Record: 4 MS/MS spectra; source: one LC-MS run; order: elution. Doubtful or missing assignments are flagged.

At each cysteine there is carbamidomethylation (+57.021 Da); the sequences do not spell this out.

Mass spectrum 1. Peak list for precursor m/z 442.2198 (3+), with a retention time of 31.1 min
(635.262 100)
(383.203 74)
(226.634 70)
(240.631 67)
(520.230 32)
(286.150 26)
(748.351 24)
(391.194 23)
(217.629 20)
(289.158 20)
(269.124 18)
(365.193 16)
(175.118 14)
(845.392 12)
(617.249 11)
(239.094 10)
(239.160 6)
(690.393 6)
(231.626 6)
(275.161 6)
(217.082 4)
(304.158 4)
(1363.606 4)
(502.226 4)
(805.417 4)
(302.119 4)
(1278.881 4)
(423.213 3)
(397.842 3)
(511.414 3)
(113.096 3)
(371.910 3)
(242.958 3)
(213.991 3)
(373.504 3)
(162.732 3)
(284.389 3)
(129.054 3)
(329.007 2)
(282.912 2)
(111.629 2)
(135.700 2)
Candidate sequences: {"ERPPPLDESER": 0.99}
Elemental formula: C55H89N17O21 | Bond coverage: 9 of 10
Explained peaks: 635.262 = y5 | 383.203 = b3 | 240.631 = b4^2 | 520.230 = y4 | 286.150 = b2 | 748.351 = y6 | 391.194 = y3 | 289.158 = b5^2 | 269.124 = b2-NH3 | 365.193 = b3-H2O | 175.118 = y1 | 845.392 = y7 | 617.249 = y5-H2O | 690.393 = b6 | 231.626 = b4-H2O^2 | 217.082 = int. ES | 304.158 = y2 | 502.226 = y4-H2O | 805.417 = b7

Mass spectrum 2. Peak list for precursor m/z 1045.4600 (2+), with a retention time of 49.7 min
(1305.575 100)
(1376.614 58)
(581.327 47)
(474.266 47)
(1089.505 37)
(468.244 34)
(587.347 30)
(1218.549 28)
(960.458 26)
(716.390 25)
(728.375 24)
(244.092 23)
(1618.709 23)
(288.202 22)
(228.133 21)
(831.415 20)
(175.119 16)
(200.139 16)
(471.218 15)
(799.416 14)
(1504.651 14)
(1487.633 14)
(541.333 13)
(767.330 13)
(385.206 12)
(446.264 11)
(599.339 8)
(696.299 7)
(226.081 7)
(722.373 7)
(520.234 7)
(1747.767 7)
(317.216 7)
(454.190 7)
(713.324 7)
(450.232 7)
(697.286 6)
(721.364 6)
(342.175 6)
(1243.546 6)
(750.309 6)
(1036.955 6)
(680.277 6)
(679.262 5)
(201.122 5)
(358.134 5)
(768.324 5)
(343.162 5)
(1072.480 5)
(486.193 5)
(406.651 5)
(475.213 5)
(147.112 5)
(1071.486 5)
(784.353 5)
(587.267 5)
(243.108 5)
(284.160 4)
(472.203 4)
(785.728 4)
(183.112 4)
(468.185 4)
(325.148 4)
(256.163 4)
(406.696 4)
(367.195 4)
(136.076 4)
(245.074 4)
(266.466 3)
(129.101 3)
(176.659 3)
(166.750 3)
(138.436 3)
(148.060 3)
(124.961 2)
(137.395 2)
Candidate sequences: {"NLNENQASEEEDELGELR at M+1": 0.85}
Elemental formula: C83H133N25O38 | Bond coverage: 15 of 17
Explained peaks: 1305.575 = y11 | 1376.614 = y12 | 474.266 = y4 | 1089.505 = y9 | 587.347 = y5 | 1218.549 = y10 | 960.458 = y8 | 716.390 = y6 | 244.092 = int. NE | 1618.709 = y14 | 288.202 = y2 | 228.133 = b2 | 831.415 = y7 | 175.119 = y1 | 200.139 = a2 | 471.218 = b4 | 1504.651 = y13 | 1487.633 = y13-NH3 | 767.330 = b7-NH3 | 696.299 = b6-NH3 | 226.081 = int. NE-H2O | 1747.767 = y15 | 454.190 = b4-NH3 | 713.324 = b6 | 342.175 = b3 | 358.134 = int. NEN | 1072.480 = y9-NH3 | 486.193 = int. NENQ | 1071.486 = y9-H2O | 784.353 = b7 | 243.108 = int. NQ | 325.148 = b3-NH3 | 245.074 = int. ED

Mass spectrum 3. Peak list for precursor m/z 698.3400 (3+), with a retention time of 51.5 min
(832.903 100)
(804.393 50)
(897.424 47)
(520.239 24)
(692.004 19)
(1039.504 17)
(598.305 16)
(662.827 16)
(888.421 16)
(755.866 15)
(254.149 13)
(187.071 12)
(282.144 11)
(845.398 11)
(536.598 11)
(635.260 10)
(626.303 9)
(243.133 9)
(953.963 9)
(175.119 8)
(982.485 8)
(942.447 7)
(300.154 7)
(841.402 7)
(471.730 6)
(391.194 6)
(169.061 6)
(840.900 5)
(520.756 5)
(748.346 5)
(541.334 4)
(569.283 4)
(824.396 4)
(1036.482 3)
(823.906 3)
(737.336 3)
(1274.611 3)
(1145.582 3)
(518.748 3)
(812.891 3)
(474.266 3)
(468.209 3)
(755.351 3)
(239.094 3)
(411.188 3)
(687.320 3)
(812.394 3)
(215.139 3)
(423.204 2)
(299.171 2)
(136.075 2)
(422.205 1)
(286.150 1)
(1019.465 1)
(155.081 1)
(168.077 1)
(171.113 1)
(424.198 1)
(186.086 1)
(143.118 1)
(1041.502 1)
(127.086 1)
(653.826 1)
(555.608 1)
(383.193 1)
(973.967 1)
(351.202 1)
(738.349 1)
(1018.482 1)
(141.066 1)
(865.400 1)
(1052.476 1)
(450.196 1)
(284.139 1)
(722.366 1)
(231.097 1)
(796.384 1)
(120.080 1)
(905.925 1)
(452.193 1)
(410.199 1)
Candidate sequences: {"Q[Deamidated]GLEGPWERPPPLDESER": 0.70, "QGLEGPWERPPPLDESER at M+1": 0.20}
Explained peaks for the first candidate: 832.903 = y14^2 | 804.393 = y13^2 | 897.424 = y15^2 | 520.239 = y4 | 1039.504 = y9 | 598.305 = y10^2 | 662.827 = y11^2 | 888.421 = y15-H2O^2 | 755.866 = y12^2 | 187.071 = b2 | 282.144 = b3-H2O | 845.398 = y7 | 635.260 = y5 | 243.133 = int. LE | 953.963 = y16^2 | 175.119 = y1 | 982.485 = y17^2 | 942.447 = y8 | 300.154 = b3 | 471.730 = y8^2 | 391.194 = y3 | 169.061 = b2-H2O | 748.346 = y6 | 569.283 = int. PWER | 824.396 = y14-NH3^2 | 1036.482 = b9-H2O | 823.906 = y14-H2O^2 | 518.748 = b9-H2O^2 | 468.209 = b5-H2O | 411.188 = b4-H2O | 215.139 = int. LE-CO | 423.204 = y7^2 | 286.150 = y2-H2O | 155.081 = int. GP | 171.113 = int. GL | 143.118 = int. GL-CO | 127.086 = int. GP-CO | 653.826 = y11-H2O^2 | 973.967 = y17-NH3^2 | 284.139 = int. PW

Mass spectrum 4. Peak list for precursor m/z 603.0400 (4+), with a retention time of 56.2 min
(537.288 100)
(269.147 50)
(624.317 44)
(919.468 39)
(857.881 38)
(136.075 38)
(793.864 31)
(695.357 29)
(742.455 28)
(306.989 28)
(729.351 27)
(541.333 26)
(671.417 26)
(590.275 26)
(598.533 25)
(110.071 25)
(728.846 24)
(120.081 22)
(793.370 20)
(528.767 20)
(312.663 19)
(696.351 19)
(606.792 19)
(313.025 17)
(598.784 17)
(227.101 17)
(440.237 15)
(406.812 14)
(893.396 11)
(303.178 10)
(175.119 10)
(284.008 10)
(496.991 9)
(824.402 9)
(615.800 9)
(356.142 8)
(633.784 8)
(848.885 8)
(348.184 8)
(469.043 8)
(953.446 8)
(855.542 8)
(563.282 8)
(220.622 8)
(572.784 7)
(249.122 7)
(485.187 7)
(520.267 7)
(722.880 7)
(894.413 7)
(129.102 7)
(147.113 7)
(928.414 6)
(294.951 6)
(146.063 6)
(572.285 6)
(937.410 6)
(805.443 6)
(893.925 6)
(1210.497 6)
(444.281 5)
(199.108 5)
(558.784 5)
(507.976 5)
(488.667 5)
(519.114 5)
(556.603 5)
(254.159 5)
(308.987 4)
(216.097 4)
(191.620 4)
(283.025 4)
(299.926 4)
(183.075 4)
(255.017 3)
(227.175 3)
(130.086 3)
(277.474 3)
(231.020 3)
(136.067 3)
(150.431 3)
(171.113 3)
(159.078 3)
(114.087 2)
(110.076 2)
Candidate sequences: {"[Acetyl]-MLFRLSEHSSPEEEASPHQR": 0.90}
Elemental formula: C102H157N31O35S | Bond coverage: 12 of 19
Explained peaks: 537.288 = y4 | 269.147 = y4^2 | 624.317 = y5 | 919.468 = b7 | 857.881 = b14^2 | 695.357 = y6 | 729.351 = b12^2+i | 590.275 = y10^2 | 598.533 = prec-H2O^4 | 110.071 = imm. H | 728.846 = b12^2 | 120.081 = imm. F | 793.370 = b13^2 | 528.767 = b8^2 | 312.663 = y5^2 | 606.792 = b10-H2O^2 | 598.784 = prec-NH3^4 | 227.101 = int. PE | 440.237 = y3 | 893.396 = b15^2 | 303.178 = y2 | 175.119 = y1 | 824.402 = y7 | 615.800 = b10^2 | 356.142 = int. PEE | 633.784 = y11^2 | 848.885 = b14-H2O^2 | 348.184 = y6^2 | 953.446 = y8 | 563.282 = b9-H2O^2 | 220.622 = y3^2 | 572.784 = b9^2+i | 485.187 = int. PEEE | 520.267 = y4-NH3 | 928.414 = b16-NH3^2 | 146.063 = a1 | 572.285 = b9^2 | 199.108 = int. PE-CO

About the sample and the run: The material is from Homo sapiens. Fragment ions were generated by HCD.